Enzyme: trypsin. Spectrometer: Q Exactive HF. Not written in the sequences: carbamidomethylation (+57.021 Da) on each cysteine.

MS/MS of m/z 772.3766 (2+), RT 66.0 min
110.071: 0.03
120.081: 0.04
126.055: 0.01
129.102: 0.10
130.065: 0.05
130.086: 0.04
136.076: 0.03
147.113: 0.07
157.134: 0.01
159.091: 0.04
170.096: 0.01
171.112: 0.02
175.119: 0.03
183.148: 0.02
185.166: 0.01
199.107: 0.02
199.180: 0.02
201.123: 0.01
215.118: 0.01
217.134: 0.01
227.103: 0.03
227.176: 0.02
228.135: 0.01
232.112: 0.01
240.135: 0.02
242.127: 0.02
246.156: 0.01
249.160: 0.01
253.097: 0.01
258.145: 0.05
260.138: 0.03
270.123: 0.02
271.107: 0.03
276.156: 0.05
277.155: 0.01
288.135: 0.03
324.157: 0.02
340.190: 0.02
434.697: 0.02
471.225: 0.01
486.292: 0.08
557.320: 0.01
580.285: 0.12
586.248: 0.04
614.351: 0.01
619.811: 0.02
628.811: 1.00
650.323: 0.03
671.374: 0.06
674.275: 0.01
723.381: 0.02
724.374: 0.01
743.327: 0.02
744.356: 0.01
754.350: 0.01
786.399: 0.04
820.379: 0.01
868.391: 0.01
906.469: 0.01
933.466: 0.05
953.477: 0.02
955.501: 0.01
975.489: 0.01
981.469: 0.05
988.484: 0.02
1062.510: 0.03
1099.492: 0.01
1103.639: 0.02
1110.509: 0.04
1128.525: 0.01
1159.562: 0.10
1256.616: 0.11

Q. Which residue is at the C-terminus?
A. Lysine (K).

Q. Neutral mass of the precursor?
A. 1542.739 Da. Working: subtract the proton mass 1.00728 from the m/z, then multiply by 2.

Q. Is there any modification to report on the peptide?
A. No.

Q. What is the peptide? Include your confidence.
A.
  WTPPEFDGGAPIEK [99%]

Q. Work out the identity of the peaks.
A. 120.081 -> F immonium | 129.102 -> y1-18 | 130.086 -> y1-17 | 147.113 -> y1 | 159.091 -> W immonium | 171.112 -> TP-28 internal | 199.107 -> TP internal | 227.103 -> PE internal | 258.145 -> y2-18 | 260.138 -> a2 | 270.123 -> b2-18 | 276.156 -> y2 | 288.135 -> b2 | 324.157 -> PPE internal | 471.225 -> PPEF internal | 486.292 -> y4 | 580.285 -> y11^2 | 586.248 -> PPEFD internal | 614.351 -> y6 | 619.811 -> y12-18^2 | 628.811 -> y12^2 | 671.374 -> y7 | 786.399 -> y8 | 933.466 -> y9 | 1062.510 -> y10 | 1159.562 -> y11 | 1256.616 -> y12

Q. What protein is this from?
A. non-specific serine/threonine protein kinase (A0A7M7T6N7), residues 3281 to 3294; the same sequence is also encoded elsewhere (other genes: 9).

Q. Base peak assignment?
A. That peak, m/z 628.811, is y12^2: the last 12 residues (PPEFDGGAPIEK), charge 2+.

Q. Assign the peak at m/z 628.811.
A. That's y12^2 at m/z 628.811, in other words the last 12 residues (PPEFDGGAPIEK), charge 2+.